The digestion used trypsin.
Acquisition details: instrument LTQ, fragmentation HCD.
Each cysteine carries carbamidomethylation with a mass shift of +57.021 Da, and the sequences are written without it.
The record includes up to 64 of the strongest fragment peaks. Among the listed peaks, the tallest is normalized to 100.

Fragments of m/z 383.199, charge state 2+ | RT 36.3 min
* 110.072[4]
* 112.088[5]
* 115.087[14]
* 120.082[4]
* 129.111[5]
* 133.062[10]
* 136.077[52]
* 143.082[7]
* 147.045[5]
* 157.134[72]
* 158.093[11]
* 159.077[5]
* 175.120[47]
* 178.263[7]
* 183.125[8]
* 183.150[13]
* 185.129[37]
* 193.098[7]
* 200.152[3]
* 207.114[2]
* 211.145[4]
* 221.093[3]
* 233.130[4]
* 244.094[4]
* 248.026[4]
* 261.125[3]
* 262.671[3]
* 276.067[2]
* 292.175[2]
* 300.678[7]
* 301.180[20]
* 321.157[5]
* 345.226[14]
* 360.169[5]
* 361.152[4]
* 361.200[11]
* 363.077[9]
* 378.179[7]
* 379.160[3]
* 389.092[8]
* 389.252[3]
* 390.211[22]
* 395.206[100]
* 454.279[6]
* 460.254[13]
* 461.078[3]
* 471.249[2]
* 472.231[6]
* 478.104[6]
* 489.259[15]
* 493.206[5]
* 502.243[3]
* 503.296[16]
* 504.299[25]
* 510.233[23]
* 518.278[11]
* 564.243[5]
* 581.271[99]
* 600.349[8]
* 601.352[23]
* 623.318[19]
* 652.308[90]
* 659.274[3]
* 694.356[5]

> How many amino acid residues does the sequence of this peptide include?
The peptide has 7 residues.

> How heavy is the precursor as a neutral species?
Evaluating 2 × (m/z − 1.00728) gives 764.383 Da.

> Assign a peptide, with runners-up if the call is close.
1. LAADGYR, probability 0.99

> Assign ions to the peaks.
R-NH3 immonium 112.09, int(AA-CO) 115.09, Y immonium 136.08, int(AA) 143.08, a2 157.13, y1-NH3 158.09, y1 175.12, b2 185.13, int(GY-CO) 193.10, int(GY) 221.09, int(ADG) 244.09, y2-NH3 321.16, y3-NH3 378.18, y3 395.21, y4-NH3 493.21, y4 510.23, y5-NH3 564.24, y5 581.27, y6 652.31